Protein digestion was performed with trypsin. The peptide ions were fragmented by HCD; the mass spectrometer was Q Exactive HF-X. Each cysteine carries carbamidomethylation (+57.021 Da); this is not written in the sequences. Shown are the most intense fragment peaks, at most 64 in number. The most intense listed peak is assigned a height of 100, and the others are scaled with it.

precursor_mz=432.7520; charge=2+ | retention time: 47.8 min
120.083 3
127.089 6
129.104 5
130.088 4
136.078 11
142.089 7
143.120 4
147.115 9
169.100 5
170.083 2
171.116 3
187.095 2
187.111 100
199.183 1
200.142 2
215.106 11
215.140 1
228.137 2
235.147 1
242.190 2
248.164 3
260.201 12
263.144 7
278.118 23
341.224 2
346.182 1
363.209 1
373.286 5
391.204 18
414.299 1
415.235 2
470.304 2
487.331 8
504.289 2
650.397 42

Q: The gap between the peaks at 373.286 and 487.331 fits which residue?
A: Observed 114.045, residue mass 114.043, matched to asparagine (N).

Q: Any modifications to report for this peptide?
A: Nope.

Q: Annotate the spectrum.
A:
- 147.115: y1 +K
- 260.201: y2 +L
- 373.286: y3 +I
- 487.331: y4 +N
- 650.397: y5 +Y
- 215.106: b2 +DV
- 129.104: y1-H2O
- 130.088: y1-NH3
- 242.190: y2-H2O
- 470.304: y4-NH3
- 187.111: a2
- 200.142: int. NI-CO
- 228.137: int. NI
- 235.147: int. VY-CO
- 263.144: int. VY
- 278.118: int. YN
- 341.224: int. NIL
- 391.204: int. YNI
- 504.289: int. YNIL
- 136.078: immonium Y

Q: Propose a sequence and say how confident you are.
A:
1) DVYNILK - high, 99%

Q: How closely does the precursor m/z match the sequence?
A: m/z (calc) = 432.7449; error = +16.4 ppm.

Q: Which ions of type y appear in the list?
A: y1, y2, y3, y4 and y5.

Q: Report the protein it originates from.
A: GW domain-containing protein (BTBSAS_20132, A0A2X0S6A5, Brochothrix thermosphacta), residues 503 to 509; the same sequence is also encoded elsewhere (other genes: 3).